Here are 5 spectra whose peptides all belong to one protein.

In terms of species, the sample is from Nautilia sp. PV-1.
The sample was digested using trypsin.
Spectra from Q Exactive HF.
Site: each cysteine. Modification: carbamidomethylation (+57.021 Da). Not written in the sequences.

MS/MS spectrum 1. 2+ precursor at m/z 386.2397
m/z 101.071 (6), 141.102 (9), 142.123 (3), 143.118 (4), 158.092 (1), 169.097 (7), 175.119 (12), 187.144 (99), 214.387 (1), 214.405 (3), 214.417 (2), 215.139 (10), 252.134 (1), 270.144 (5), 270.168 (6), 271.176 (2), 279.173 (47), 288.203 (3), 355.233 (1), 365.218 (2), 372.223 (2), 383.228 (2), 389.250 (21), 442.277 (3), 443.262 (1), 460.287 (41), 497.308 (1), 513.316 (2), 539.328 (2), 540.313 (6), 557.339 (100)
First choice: TLPATLR, probability 0.99
Matched peaks:
- y5, 557.34
- a2, 187.14
- y5++, 279.17
- y4, 460.29
- y3, 389.25
- y1, 175.12
- b2, 215.14
- int(PA-CO), 141.10
- int(PA), 169.10
- y5-H2O++, 270.17
- y5-NH3, 540.31
- int(PAT), 270.14
- y4-H2O, 442.28
- y2, 288.20
- y5-H2O, 539.33
- y3-NH3, 372.22
- y2-NH3, 271.18
- b4, 383.23
- b4-H2O, 365.22
- y1-NH3, 158.09
- int(PAT-H2O), 252.13
- a4, 355.23
- y4-NH3, 443.26

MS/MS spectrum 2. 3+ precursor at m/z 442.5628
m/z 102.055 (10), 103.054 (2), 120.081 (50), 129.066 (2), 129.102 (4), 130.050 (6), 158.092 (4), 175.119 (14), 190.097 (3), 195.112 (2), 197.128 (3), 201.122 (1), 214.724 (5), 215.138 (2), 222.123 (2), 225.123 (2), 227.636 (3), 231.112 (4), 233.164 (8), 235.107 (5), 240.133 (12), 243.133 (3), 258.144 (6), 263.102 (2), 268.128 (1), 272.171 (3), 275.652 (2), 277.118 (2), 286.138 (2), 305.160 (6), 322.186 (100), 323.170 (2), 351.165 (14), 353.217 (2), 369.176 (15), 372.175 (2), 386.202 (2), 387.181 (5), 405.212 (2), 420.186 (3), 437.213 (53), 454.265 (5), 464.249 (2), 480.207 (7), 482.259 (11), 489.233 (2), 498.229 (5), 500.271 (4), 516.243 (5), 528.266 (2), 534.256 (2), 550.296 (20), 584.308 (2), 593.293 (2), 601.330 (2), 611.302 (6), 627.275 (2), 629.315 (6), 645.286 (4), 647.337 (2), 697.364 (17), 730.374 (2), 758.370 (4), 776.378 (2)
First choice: EKEIEFIDFR, probability 0.99
Matched peaks:
- y2, 322.19
- y3, 437.21
- imm. F, 120.08
- y4, 550.30
- y5, 697.36
- b3-H2O, 369.18
- y1, 175.12
- b2-H2O, 240.13
- b4-H2O, 482.26
- a1, 102.06
- y2-NH3, 305.16
- b5, 629.32
- b5-H2O, 611.30
- b2, 258.14
- int(DF-CO), 235.11
- b6-H2O, 758.37
- y1-NH3, 158.09
- b4, 500.27
- y3-NH3, 420.19
- int(EI), 243.13
- b6, 776.38
- int(EI-CO), 215.14
- int(EI-H2O), 225.12
- int(EIE), 372.18
- y4++, 275.65
- int(EF), 277.12
- int(DF), 263.10

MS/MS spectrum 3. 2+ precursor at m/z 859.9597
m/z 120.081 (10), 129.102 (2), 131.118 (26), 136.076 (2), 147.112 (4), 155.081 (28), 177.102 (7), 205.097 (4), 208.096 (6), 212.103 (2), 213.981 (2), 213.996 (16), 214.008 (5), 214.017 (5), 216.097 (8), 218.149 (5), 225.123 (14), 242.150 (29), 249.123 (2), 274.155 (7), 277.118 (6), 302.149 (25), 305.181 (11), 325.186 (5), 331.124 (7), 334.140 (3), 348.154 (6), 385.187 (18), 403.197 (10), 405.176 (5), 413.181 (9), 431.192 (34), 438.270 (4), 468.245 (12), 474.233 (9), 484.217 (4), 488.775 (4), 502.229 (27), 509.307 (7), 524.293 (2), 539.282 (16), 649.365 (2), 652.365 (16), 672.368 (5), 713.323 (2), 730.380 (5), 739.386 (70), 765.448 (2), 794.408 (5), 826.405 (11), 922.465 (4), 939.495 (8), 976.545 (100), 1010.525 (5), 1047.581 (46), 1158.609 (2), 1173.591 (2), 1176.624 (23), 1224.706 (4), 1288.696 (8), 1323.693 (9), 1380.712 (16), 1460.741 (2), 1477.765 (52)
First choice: LQPGFEAPNILAYSAK, probability 0.99
Matched peaks:
- y9, 976.55
- y14++, 739.39
- y14, 1477.77
- y10, 1047.58
- int(PGFE), 431.19
- b2, 242.15
- int(PG), 155.08
- int(PGFEA), 502.23
- int(PGF), 302.15
- y11, 1176.62
- y13, 1380.71
- y5, 539.28
- y6, 652.37
- b2-NH3, 225.12
- y4, 468.25
- y3, 305.18
- imm. F, 120.08
- y12, 1323.69
- int(PNILA), 509.31
- int(GF-CO), 177.10
- int(FE), 277.12
- int(FEA), 348.15
- int(PNI), 325.19
- y2, 218.15
- y15-H2O++, 794.41
- y14-H2O++, 730.38
- int(PNILAY), 672.37
- int(GFEA), 405.18
- y9++, 488.78
- int(GF), 205.10
- y1, 147.11
- int(PNIL), 438.27
- int(GFE), 334.14
- int(PN), 212.10
- y1-H2O, 129.10
- y11-H2O, 1158.61
- int(FE-CO), 249.12
- imm. Y, 136.08
- y10++, 524.29
- y7, 765.45
- y14-NH3, 1460.74

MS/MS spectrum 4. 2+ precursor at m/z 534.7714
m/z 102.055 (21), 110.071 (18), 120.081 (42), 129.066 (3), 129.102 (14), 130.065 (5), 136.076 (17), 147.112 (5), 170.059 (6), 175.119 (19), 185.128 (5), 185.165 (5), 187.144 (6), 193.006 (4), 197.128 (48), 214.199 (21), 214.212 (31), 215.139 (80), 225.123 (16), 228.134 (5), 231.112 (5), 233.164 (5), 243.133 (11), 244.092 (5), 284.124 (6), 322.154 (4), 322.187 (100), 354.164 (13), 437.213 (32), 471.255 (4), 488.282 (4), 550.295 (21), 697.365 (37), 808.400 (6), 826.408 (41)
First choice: EIEFIDFR, probability 0.99
Matched peaks:
- y2, 322.19
- a2, 215.14
- imm. F, 120.08
- y6, 826.41
- y5, 697.37
- y3, 437.21
- a1, 102.06
- y4, 550.30
- y1, 175.12
- b2-H2O, 225.12
- b3-H2O, 354.16
- b2, 243.13
- y6-H2O, 808.40

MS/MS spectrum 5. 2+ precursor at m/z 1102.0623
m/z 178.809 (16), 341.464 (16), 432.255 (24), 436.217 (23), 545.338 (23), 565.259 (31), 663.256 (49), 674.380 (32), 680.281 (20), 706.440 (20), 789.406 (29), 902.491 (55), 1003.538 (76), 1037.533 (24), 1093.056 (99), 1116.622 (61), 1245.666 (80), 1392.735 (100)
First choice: EPLNEDLFELTLDEIKER, probability 0.99
Matched peaks:
- y11, 1392.74
- p-H2O++, 1093.06
- y10, 1245.67
- y8, 1003.54
- y9, 1116.62
- y7, 902.49
- y5, 674.38
- b5-H2O, 565.26
- y6, 789.41
- y3, 432.26
- y17++, 1037.53
- b4-H2O, 436.22
- y4, 545.34
- b6-H2O, 680.28

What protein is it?
Glutamine synthetase (glnA, B9L8G1, Nautilia profundicola).

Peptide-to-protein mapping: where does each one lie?
EKEIEFIDFR (12-21), EIEFIDFR (14-21), LQPGFEAPNILAYSAK (325-340), EPLNEDLFELTLDEIKER (397-414), TLPATLR (418-424).

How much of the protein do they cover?
In residues: 51 of 480, or 11%.